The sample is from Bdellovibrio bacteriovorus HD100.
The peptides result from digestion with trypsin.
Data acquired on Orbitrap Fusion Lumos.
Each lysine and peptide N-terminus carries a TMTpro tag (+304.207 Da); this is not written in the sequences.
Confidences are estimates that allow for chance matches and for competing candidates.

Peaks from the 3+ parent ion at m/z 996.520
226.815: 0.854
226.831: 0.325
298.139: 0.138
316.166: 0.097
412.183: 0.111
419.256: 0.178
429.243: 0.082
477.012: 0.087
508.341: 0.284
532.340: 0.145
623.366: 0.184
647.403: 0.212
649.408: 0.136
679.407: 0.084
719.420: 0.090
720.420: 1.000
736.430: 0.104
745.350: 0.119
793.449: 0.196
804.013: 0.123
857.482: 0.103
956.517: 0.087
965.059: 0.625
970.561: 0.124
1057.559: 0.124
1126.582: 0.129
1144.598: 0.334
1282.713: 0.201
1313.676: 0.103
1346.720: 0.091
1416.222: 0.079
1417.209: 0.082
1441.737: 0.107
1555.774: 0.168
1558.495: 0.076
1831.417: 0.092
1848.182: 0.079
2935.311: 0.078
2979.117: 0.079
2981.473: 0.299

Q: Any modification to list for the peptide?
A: Negative.

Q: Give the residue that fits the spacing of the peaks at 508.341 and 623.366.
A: A gap of 115.025 fits aspartate (D), residue mass 115.027.

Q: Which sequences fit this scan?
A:
#1 NLFGGYTSPAENPAFFLHPDGK | confident

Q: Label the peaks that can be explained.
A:
| m/z | ion |
|---|---|
| 508.341 | y2 +GK |
| 623.366 | y3 +D |
| 720.420 | y4 +P |
| 857.482 | y5 +H |
| 429.243 | y5^2 |
| 970.561 | y6 +L |
| 419.256 | b1 +N |
| 532.340 | b2 +L |
| 679.407 | b3 +F |
| 736.430 | b4 +G |
| 793.449 | b5 +G |
| 956.517 | b6 +Y |
| 1057.559 | b7 +T |
| 1144.598 | b8 +S |
| 1441.737 | b11 +PAE |
| 1555.774 | b12 +N |
| 298.139 | PAE internal |
| 316.166 | PAF internal |
| 412.183 | PAEN internal |

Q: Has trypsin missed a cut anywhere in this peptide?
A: Missed sites: 0.

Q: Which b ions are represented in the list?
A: b1, b2, b3, b4, b5, b6, b7, b8, b11 and b12.

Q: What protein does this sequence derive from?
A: Uncharacterized protein (Bd0895, Q6MPG0), residues 56 to 77.

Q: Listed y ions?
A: y2, y3, y4, y5 and y6.